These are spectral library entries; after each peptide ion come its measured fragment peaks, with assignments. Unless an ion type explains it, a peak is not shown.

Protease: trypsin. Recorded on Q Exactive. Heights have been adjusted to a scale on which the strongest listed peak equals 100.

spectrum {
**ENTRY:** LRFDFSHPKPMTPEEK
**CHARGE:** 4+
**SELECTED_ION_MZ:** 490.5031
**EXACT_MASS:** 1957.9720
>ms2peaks
[102.056 11] (imm E)
[110.072 73] (imm H)
[120.081 46] (imm F)
[129.103 100] (y1-H2O)
[130.087 22] (y1-NH3)
[147.113 27] (y1)
[251.629 3] (y4++)
[253.166 4] (b2-NH3)
[258.145 10] (y2-H2O)
[259.124 7] (y2-NH3)
[276.154 7] (y2)
[387.187 3] (y3-H2O)
[405.205 3] (y3)
[502.254 8] (y4)
[532.289 17] (b4)
[679.361 3] (b5)
[738.395 3] (a6)
[748.370 3] (b6-H2O)
[766.387 7] (b6)
[903.449 5] (b7)
}
Match confidence: 99%

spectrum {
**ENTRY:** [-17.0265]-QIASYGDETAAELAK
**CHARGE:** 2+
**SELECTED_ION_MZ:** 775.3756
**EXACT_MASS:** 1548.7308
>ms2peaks
[101.072 4] (imm Q)
[101.108 3] (imm K)
[102.055 4] (imm E)
[115.087 4] (internal-AA-CO)
[129.102 20] (y1-H2O)
[130.087 7] (y1-NH3)
[136.076 100] (imm Y)
[141.066 19] (internal-AS-H2O)
[143.082 5] (internal-AA)
[147.114 24] (y1)
[159.077 12] (internal-AS)
[173.093 4] (internal-TA)
[197.128 34] (a2)
[200.140 4] (y2-H2O)
[201.087 6] (internal-AE)
[218.151 23] (y2)
[221.091 4] (internal-YG)
[223.107 35] (internal-SY-CO)
[225.124 10] (b2)
[251.104 4] (internal-SY)
[268.165 4] (a3)
[272.127 7] (internal-AAE)
[296.161 22] (b3)
[314.171 11] (internal-AEL)
[331.235 24] (y3)
[336.122 4] (internal-YGD)
[355.199 5] (a4)
[365.183 43] (b4-H2O)
[383.193 13] (b4)
[460.276 12] (y4)
[531.315 16] (y5)
[602.350 9] (y6)
[703.397 6] (y7)
[766.365 5] (precursor-H2O++)
[832.436 7] (y8)
[947.466 10] (y9)
[1004.488 41] (y10)
}
Match confidence: 99%

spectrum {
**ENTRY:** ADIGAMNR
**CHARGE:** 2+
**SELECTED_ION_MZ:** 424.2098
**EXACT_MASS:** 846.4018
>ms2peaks
[101.071 2] (internal-GA-CO)
[104.054 9] (imm M)
[112.087 4] (imm R-NH3)
[129.065 2] (internal-GA)
[158.093 9] (y1-NH3)
[159.077 10] (a2)
[171.113 4] (internal-IG)
[175.120 26] (y1)
[187.072 10] (b2)
[203.085 1] (internal-AM)
[242.149 2] (internal-IGA)
[246.092 2] (internal-MN)
[272.135 10] (y2-NH3)
[289.163 3] (y2)
[403.177 3] (y3-NH3)
[420.203 8] (y3)
[491.241 14] (y4)
[531.236 5] (y5-NH3)
[548.263 100] (y5)
[661.346 24] (y6)
[776.376 2] (y7)
}
Match confidence: 99%

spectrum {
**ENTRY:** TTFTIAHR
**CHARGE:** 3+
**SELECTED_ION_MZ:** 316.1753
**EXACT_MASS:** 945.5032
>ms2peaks
[110.072 29] (imm H)
[112.087 3] (imm R-NH3)
[120.081 100] (imm F)
[156.593 8] (y2++)
[175.120 72] (y1)
[181.108 3] (internal-AH-CO)
[185.091 3] (b2-H2O)
[203.102 7] (b2)
[209.103 18] (internal-AH)
[221.129 73] (internal-TF-CO)
[231.113 10] (internal-TF-H2O)
[249.123 14] (internal-TF)
[294.168 2] (y2-H2O)
[295.151 12] (y2-NH3)
[299.178 2] (y5++)
[312.178 23] (y2)
[332.160 2] (b3-H2O)
[366.189 10] (y3-NH3)
[383.214 70] (y3)
[479.270 3] (y4-NH3)
[496.300 45] (y4)
[580.325 3] (y5-NH3)
[597.346 53] (y5)
[744.424 3] (y6)
}
Match confidence: 99%

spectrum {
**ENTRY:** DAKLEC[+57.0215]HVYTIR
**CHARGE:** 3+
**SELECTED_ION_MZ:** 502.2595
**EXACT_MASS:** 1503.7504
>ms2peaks
[101.107 3] (imm K)
[102.055 2] (imm E)
[110.072 100] (imm H)
[112.087 3] (imm R-NH3)
[133.043 13] (imm C(cam))
[136.076 23] (imm Y)
[158.092 9] (y1-NH3)
[159.077 28] (a2)
[175.119 28] (y1)
[187.072 4] (b2)
[187.144 4] (internal-TI-CO)
[197.130 3] (internal-TI-H2O)
[200.140 29] (internal-AK)
[215.139 10] (internal-TI)
[270.104 5] (internal-C[+57.0215]H-CO)
[271.177 4] (y2-NH3)
[288.204 4] (y2)
[298.096 6] (internal-C[+57.0215]H)
[372.226 3] (y3-NH3)
[389.251 13] (y3)
[394.723 13] (y6++)
[410.240 4] (b4-H2O)
[427.137 4] (internal-EC[+57.0215]H)
[428.248 4] (b4)
[466.226 5] (y7-NH3++)
[530.259 5] (y8-H2O++)
[552.314 77] (y4)
[651.381 53] (y5)
[659.850 3] (y10++)
[717.316 4] (b6)
[788.436 14] (y6)
[948.472 27] (y7)
[1190.598 13] (y9)
}
Match confidence: 99%